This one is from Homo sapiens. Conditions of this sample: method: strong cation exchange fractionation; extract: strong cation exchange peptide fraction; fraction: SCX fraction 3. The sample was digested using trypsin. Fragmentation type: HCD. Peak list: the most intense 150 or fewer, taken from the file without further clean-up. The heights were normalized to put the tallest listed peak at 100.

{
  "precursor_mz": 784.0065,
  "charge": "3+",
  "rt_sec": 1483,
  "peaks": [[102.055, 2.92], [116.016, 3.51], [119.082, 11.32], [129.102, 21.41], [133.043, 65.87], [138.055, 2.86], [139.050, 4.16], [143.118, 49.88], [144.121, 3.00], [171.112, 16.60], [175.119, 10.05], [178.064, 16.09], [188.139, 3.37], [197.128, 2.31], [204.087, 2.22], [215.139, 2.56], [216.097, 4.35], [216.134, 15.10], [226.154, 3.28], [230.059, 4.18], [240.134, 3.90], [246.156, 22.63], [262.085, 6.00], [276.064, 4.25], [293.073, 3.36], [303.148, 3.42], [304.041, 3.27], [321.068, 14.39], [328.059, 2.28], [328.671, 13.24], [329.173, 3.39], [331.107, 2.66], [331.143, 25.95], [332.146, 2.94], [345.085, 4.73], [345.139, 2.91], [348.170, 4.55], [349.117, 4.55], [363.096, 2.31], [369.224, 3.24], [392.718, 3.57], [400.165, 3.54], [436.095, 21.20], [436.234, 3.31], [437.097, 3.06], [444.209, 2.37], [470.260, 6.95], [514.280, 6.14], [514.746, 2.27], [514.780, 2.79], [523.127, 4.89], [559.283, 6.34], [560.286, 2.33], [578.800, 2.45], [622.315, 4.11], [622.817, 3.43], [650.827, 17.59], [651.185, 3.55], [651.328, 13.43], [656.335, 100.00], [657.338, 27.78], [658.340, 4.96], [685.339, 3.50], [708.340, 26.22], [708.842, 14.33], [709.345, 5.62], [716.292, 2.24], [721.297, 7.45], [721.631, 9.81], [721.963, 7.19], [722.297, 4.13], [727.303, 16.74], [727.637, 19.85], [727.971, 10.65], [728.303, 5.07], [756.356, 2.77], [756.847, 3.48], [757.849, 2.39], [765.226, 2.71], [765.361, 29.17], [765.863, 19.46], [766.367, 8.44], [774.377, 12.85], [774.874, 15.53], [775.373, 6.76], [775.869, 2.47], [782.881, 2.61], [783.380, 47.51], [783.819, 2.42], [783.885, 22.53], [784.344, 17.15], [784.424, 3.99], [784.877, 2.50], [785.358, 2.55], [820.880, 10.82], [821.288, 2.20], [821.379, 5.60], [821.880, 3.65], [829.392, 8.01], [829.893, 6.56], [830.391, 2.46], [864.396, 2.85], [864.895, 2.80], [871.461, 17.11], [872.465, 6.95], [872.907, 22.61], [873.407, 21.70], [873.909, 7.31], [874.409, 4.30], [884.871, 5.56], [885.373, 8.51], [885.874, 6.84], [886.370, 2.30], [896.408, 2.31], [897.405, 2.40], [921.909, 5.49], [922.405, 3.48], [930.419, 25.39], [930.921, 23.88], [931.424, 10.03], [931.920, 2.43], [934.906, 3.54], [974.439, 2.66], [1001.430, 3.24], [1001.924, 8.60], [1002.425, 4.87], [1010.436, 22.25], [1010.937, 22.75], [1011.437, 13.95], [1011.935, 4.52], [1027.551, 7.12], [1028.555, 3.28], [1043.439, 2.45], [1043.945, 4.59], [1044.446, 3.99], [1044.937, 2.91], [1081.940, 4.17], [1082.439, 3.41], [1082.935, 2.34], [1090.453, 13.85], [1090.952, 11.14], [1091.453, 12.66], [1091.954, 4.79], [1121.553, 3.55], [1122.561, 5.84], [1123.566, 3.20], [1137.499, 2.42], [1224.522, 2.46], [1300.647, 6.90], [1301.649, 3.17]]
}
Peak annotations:
- 175.119: y1 +R
- 246.156: y2 +A
- 559.283: y5 +PSE
- 656.335: y6 +P
- 328.671: y6(2+)
- 392.718: y7(2+) +K
- 871.461: y8 +S
- 436.234: y8(2+)
- 1027.551: y10 +GV
- 514.280: y10(2+)
- 578.800: y11(2+) +E
- 622.315: y12(2+) +S
- 1300.647: y13 +G
- 650.827: y13(2+)
- 708.340: y14(2+) +N(deam)
- 765.361: y15(2+) +N
- 829.392: y16(2+) +Q
- 872.907: y17(2+) +S
- 930.419: y18(2+) +D
- 1010.436: y19(2+) +C(cam)
- 1090.453: y20(2+) +C(cam)
- 727.303: y20(3+)
- 171.112: b2 +GI
- 331.143: b3 +C(cam)
- 821.288: b7
- 756.356: y15-18(2+)
- 756.847: y15-17(2+)
- 820.880: y16-17(2+)
- 864.396: y17-17(2+)
- 921.909: y18-17(2+)
- 1001.430: y19-18(2+)
- 1001.924: y19-17(2+)
- 1081.940: y20-17(2+)
- 143.118: a2
- 303.148: a3
- 188.139: internal-SK-28
- 216.097: internal-SQ
- 216.134: internal-SK
- 226.154: internal-KP
- 276.064: internal-C(cam)D
- 293.073: internal-C(cam)C(cam)-28
- 321.068: internal-C(cam)C(cam)
- 345.085: internal-C(cam)DS-18
- 363.096: internal-C(cam)DS
- 436.095: internal-C(cam)C(cam)D
- 523.127: internal-C(cam)C(cam)DS
- 102.055: imm. E
- 133.043: imm. C(cam)
- 144.121: a2 M+1
- 329.173: y6(2+) M+1
- 332.146: b3 M+1
- 437.097: internal-C(cam)C(cam)D M+1
- 514.780: y10(2+) M+1
- 560.286: y5 M+1
- 622.817: y12(2+) M+1
- 651.328: y13(2+) M+1
- 657.338: y6 M+1
- 658.340: y6 M+2
- 708.842: y14(2+) M+1
- 709.345: y14(2+) M+2
- 727.637: y20(3+) M+1
- 727.971: y20(3+) M+2
- 728.303: y20(3+) M+3
- 765.863: y15(2+) M+1
- 766.367: y15(2+) M+2
- 821.379: y16-17(2+) M+1
- 821.880: y16-17(2+) M+2
- 829.893: y16(2+) M+1
- 830.391: y16(2+) M+2
- 864.895: y17-17(2+) M+1
- 872.465: y8 M+1
- 873.407: y17(2+) M+1
- 873.909: y17(2+) M+2
- 874.409: y17(2+) M+3
- 922.405: y18-17(2+) M+1
- 930.921: y18(2+) M+1
- 931.424: y18(2+) M+2
- 931.920: y18(2+) M+3
- 1002.425: y19-17(2+) M+1
- 1010.937: y19(2+) M+1
- 1011.437: y19(2+) M+2
- 1011.935: y19(2+) M+3
- 1028.555: y10 M+1
- 1082.439: y20-17(2+) M+1
- 1082.935: y20-17(2+) M+2
- 1090.952: y20(2+) M+1
- 1091.453: y20(2+) M+2
- 1091.954: y20(2+) M+3
- 1301.649: y13 M+1
Candidate peptides:
- GIC(cam)C(cam)DSQNN(deam)GSEGVSKPPSEAR [confident]
Modified residues: carbamidomethylation on C3, carbamidomethylation on C4 and deamidation on N9
Molecular formula: C91H148N30O39S2
Bonds covered: 17 of 21
From protein: ZZ-type zinc finger-containing protein 3 (ZZZ3, Q8IYH5)
Species: Homo sapiens